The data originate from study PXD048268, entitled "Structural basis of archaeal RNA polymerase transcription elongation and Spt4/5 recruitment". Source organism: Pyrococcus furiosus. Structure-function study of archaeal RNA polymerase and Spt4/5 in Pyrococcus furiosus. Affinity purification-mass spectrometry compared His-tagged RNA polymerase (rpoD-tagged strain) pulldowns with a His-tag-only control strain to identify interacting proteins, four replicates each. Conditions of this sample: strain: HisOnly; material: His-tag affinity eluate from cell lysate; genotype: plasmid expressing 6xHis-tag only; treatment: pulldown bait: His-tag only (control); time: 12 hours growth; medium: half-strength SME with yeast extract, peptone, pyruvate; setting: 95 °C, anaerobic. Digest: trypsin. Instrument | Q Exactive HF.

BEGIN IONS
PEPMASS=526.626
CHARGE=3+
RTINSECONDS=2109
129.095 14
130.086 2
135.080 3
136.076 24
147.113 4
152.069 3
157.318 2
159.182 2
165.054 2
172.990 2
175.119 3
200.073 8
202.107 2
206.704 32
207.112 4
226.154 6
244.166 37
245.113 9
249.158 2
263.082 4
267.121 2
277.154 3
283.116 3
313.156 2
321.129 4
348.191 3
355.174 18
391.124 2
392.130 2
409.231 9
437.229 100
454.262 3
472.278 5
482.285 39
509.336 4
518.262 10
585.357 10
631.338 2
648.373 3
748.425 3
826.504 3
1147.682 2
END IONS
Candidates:
1. KLEM[Oxidation]LQAYLVEPK - confident, 99%
Elemental formula: C72H120N16O21S
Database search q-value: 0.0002
Species: Pyrococcus furiosus
Stretches of unproven order: K1-M4, Q6-A7, V10-E11
Identified fragments: 130.086 -> y_1-NH3, 136.076 -> immonium Y, 147.113 -> y_1, 226.154 -> y_2-H2O, 244.166 -> y_2, 348.191 -> AYL internal, 454.262 -> y_4-H2O, 472.278 -> y_4, 518.262 -> b_4, 585.357 -> y_5, 631.338 -> b_5, 748.425 -> y_6